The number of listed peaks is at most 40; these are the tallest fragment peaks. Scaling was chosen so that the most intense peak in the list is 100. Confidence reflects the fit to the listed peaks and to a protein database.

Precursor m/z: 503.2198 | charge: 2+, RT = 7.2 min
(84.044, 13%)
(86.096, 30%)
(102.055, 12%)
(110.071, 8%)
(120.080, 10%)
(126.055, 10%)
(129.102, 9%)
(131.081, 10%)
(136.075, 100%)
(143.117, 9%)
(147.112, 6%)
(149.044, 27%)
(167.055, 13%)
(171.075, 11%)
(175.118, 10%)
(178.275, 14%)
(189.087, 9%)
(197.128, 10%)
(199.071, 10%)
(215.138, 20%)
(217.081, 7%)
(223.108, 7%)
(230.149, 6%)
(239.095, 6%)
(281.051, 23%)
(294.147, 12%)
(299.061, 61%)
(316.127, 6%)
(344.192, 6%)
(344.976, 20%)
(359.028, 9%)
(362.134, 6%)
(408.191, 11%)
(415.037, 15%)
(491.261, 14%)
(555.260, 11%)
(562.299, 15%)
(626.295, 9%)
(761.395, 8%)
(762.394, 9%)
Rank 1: ESYAFNM(ox)K, very high, 99%
Molecular formula: C44H64N10O15S | Theoretical neutral mass: 1004.4273 Da | Observed mass: 1004.425 Da | Termini: one end was not made by the enzyme | Order taken from the database: E1-S2
Labelled peaks: 84.04 imm(E-H2O) | 102.06 a1 | 120.08 imm(F) | 129.10 y1-H2O | 136.08 imm(Y) | 147.11 y1 | 189.09 a2 | 199.07 b2-H2O | 217.08 b2 | 230.15 y2-CH4SO | 294.15 y2 | 344.19 y3-CH4SO | 362.13 b3-H2O | 408.19 y3 | 491.26 y4-CH4SO | 555.26 y4 | 562.30 y5-CH4SO | 626.30 y5

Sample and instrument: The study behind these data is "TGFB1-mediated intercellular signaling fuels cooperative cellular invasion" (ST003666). The material is from Homo sapiens. The study asks how leader and follower cell subpopulations, isolated from a collectively invading cancer cell population by image-guided selection (SaGA), communicate during cooperative invasion. Conditioned media from the two subpopulations were compared by label-free proteomics to define differences in their secreted proteins. Sample conditions: material: conditioned medium; strain: follower subpopulation. Enzyme used for proteolysis: trypsin. Mass spectrometer: Thermo Orbitrap Fusion Lumos Tribrid. Fragmentation method: HCD.